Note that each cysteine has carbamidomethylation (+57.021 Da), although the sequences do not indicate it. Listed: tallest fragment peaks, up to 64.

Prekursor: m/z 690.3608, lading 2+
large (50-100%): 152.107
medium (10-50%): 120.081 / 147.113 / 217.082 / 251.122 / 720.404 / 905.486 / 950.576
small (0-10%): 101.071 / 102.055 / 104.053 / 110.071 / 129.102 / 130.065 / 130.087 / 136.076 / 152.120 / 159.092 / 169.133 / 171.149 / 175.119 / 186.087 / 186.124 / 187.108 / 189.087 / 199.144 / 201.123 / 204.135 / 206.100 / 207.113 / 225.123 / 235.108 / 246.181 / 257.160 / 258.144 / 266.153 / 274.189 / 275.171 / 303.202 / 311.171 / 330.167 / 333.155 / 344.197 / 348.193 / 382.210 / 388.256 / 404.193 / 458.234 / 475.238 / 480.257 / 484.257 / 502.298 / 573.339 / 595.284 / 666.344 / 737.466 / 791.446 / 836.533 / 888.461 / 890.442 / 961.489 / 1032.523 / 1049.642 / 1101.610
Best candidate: MFK[+68.0262]NAFANLQK (prob. 99%)
Formula: C64H98N16O16S; Precursor error: +0.2 ppm; Matched intensity: 39%; Bond coverage: 9 of 10; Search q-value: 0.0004; Protein: PTS system glucose-specific EIICB component (ptsG, P69788); Location: 1-11; Order not shown by the fragments: M1-F2
Ion assignments: y1 147.113, y2 275.171, y3 388.256, y4 502.298, y5 573.339, y6 720.404, y7 791.446, y8 905.486, y9 1101.610, b3 475.238, b6^2 404.193, y1-H2O 129.102, y1-NH3 130.087, y2-H2O 257.160, y2-NH3 258.144, y8-NH3 888.461, a2 251.122, internal NAF 333.155, internal K[+68.0262]NA 382.210, imm Q 101.071, imm M 104.053, imm F 120.081

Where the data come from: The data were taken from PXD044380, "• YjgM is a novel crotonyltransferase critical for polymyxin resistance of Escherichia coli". Sample: Escherichia coli. Whole-cell protein digested with trypsin; crotonyl-lysine peptides enriched with anti-crotonyl resin; nanoLC on a 15 cm C18 column with a 40 min gradient; NSI Q Exactive Plus MS/MS. Digestion protease: trypsin. Ions fragmented via HCD.